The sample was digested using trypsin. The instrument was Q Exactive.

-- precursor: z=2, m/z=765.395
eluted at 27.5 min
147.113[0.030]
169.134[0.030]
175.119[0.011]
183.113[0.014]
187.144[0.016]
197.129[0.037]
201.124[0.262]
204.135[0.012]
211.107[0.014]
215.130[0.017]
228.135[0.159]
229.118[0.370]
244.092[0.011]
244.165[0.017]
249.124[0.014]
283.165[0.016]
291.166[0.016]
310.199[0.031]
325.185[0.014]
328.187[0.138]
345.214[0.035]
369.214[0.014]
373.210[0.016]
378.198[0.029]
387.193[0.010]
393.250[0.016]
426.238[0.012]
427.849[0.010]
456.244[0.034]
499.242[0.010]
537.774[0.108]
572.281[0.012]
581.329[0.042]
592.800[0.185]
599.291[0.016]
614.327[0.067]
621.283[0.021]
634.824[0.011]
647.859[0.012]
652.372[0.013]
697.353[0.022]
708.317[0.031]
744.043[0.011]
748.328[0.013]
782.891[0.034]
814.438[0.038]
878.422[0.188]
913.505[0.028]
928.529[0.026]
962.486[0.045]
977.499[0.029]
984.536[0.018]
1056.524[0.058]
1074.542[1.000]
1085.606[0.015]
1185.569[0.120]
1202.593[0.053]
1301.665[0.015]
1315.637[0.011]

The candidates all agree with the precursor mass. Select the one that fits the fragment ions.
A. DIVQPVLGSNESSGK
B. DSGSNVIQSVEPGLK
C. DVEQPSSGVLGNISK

A, peptide DIVQPVLGSNESSGK. Matched b and y ion counts: 16 for A, 1 for B and 1 for C.

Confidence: 0.99
Matched peaks:
147.113: y1
169.134: int(PV-28)
197.129: int(PV)
201.124: a2
204.135: y2
211.107: b2-18
228.135: int(VQ)
229.118: b2
244.092: int(NE)
291.166: y3
325.185: int(VQP)
328.187: b3
378.198: y4
456.244: b4
537.774: y11(2+)
592.800: y12-18(2+)
621.283: y6
652.372: b6
708.317: y7
878.422: y9
977.499: y10
1056.524: y11-18
1074.542: y11
1185.569: y12-17
1202.593: y12
1301.665: y13